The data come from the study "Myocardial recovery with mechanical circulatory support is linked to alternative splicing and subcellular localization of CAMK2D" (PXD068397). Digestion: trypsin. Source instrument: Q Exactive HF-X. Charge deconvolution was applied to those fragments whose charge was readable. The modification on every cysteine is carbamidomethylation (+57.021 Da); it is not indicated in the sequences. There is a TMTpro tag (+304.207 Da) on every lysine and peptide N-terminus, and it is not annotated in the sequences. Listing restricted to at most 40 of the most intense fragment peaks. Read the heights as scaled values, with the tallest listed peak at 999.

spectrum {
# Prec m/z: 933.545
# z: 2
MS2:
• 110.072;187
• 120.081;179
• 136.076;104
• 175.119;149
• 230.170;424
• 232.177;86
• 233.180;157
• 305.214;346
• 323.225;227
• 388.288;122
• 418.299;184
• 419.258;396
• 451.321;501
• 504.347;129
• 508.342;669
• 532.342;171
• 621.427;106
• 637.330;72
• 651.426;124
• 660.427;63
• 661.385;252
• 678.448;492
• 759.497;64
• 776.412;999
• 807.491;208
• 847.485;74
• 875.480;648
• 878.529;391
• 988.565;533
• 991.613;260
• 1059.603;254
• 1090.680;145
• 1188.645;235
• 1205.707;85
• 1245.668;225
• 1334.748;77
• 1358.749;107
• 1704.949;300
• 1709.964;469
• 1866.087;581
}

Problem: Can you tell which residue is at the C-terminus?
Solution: Lysine [K].

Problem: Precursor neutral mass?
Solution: It is 1865.075 Da, since (m/z − 1.00728) × 2 gives that value.

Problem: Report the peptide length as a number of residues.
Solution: The peptide is 12 residues long.

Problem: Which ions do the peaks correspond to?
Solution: y1 +K = 451.321; y2 +G = 508.342; y3 +I = 621.427; y4 +G = 678.448; y5 +Q[Deamidated] = 807.491; y6 +A = 878.529; y7 +I = 991.613; y8 +V = 1090.680; y9 +D = 1205.707; y10 +E = 1334.748; b1 +N = 419.258; b2 +I = 532.342; b3 +E = 661.385; b4 +D = 776.412; b5 +V = 875.480; b6 +I = 988.565; b7 +A = 1059.603; b8 +Q[Deamidated] = 1188.645; b9 +G = 1245.668; b10 +I = 1358.749; a2 = 504.347; a5 = 847.485; precursor = 1866.087; intact tag = 305.214

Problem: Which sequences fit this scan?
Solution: NIEDVIAQ[Deamidated]GIGK
How sure: near certain, 99%

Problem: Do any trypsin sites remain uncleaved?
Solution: It has none.

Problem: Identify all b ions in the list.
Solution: b1, b2, b3, b4, b5, b6, b7, b8, b9 and b10.